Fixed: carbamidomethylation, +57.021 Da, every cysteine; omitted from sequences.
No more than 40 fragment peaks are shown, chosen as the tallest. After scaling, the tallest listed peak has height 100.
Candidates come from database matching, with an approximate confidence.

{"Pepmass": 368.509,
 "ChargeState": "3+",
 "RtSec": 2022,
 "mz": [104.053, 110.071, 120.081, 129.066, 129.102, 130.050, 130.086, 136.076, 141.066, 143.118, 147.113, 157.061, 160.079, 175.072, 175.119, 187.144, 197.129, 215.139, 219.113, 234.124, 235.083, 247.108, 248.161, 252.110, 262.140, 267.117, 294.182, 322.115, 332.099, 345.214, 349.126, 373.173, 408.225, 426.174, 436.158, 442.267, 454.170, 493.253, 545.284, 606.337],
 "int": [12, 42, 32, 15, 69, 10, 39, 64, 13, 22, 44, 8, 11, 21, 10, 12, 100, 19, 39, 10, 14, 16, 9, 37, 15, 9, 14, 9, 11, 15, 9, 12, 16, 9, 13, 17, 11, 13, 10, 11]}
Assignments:
  147.113 y1
  294.182 y2
  408.225 y3
  545.284 y4
  129.102 y1-H2O
  130.086 y1-NH3
  215.139 a2
  454.170 internal DSNH
  110.071 immonium H
  120.081 immonium F
Top candidate: ELDSNHNFK - near certain
Modified residues: none | Molecular formula: C47H70N14O17 | Monoisotopic mass: 1102.5043 Da | Matched intensity: 34% | Bonds covered: 4 of 8 | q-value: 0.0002 | Precursor neutral mass: 1102.505 Da | Order not shown by the fragments: E1-N5

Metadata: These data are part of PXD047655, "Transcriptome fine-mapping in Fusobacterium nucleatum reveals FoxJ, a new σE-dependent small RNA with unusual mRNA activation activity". The sample originates from Fusobacterium nucleatum subsp. nucleatum ATCC 23726. Sample conditions: strain: ATCC 23726; material: cells; genome: NZ_CP028109.1. The sample was digested using trypsin. Which instrument and fragmentation? Orbitrap Fusion and HCD.